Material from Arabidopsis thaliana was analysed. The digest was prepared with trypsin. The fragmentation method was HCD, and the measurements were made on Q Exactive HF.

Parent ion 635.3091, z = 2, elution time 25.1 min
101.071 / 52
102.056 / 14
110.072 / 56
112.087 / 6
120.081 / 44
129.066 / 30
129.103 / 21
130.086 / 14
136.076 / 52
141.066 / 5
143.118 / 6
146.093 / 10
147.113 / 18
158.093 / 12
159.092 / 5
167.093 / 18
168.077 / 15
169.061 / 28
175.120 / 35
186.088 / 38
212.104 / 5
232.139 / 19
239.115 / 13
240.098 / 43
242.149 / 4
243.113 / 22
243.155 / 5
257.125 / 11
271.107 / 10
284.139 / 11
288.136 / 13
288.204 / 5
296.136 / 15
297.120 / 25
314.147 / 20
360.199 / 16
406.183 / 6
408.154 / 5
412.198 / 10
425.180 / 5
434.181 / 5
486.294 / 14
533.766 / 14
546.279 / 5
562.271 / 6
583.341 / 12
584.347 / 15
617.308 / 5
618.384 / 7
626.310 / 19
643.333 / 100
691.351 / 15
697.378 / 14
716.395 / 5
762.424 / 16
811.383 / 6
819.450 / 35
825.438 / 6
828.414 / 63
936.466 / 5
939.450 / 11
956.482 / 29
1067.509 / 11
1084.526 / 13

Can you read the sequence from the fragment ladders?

With a charge of 2+, the precursor at m/z 635.3091 amounts to 1268.604 Da as a neutral molecule.

The y-ion series, read from the C-terminus, with a start of 19.018 (water plus a proton):
y1 175.120: +156.102 = R
y2 232.139: +57.019 = G
y3 360.199: +128.060 = Q
y4 546.279: +186.080 = W
y5 643.333: +97.054 = P
y7 828.414: +185.081 = maybe A + N, or G + Q; order not shown
y9 1084.526: +256.112 = perhaps Q + Q
MH+ minus the last y ion: 185.08 = maybe A + N, or G + Q; order not shown

b ladder as read from the N-terminus, with a proton (1.007) as the base:
b2 186.088: +185.081 = maybe A + N, or G + Q; order not shown
b3 314.147: +128.059 = Q

Between the cleavages of b 314.147 and y 828.414, by the precursor mass: 128.06 = Q

These singly charged ions give only part of the sequence: {185.081}QQ{185.081}PWQGR.

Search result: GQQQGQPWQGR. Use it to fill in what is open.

Gap 185.081 -> GQ (185.080)
Gap 185.081 -> GQ (185.080)
Peptide mass: 1268.601 Da (calculated).

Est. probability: 0.99
Assignments:
imm Q 101.07
imm R-NH3 112.09
a2 158.09
imm W 159.09
b2-H2O 168.08
b2-NH3 169.06
y1 175.12
b2 186.09
y2 232.14
internal QQ 257.13
internal PW 284.14
b3-H2O 296.14
b3-NH3 297.12
b3 314.15
y3 360.20
internal QPW 412.20
b4-NH3 425.18
y4 546.28
parent-H2O++ 626.31
y5 643.33
y7-NH3 811.38
y7 828.41
y8-NH3 939.45
y9-NH3 1067.51
y9 1084.53